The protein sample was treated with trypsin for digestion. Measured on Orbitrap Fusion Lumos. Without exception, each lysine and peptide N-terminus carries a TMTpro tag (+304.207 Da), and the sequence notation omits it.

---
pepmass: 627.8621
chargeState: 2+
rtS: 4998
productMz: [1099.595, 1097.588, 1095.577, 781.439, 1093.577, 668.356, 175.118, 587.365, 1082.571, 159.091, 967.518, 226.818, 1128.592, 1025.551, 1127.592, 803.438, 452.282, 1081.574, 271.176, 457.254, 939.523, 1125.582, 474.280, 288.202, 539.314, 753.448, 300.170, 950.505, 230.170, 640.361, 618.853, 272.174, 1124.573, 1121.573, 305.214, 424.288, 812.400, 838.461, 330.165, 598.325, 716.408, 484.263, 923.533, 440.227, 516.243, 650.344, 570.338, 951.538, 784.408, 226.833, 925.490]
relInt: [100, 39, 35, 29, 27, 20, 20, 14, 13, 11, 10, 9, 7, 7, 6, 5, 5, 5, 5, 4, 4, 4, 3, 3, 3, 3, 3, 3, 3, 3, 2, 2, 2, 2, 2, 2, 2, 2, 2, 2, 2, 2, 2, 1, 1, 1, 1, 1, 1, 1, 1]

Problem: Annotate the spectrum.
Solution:
- 175.118: y1 +R
- 288.202: y2 +L
- 474.280: y3 +W
- 587.365: y4 +L
- 716.408: y5 +E
- 803.438: y6 +S
- 452.282: b1 +F
- 539.314: b2 +S
- 668.356: b3 +E
- 781.439: b4 +L
- 967.518: b5 +W
- 271.176: y2-NH3
- 457.254: y3-NH3
- 570.338: y4-NH3
- 650.344: b3-H2O
- 424.288: a1
- 640.361: a3
- 753.448: a4
- 939.523: a5
- 618.853: precursor-H2O 2+
- 330.165: int. SEL
- 516.243: int. SELW
- 159.091: Imm-W
- 305.214: cleaved tag

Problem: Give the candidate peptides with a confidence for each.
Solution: FSELWLR
Confidence in the match: high

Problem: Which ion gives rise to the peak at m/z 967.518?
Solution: Assignment for m/z 967.518: b5, i.e. the first 5 residues (FSELW), charge 1+.

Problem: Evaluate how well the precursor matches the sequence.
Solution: Error +0.3 ppm vs. calculated m/z 627.8619.

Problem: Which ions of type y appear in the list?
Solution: y1, y2, y3, y4, y5 and y6.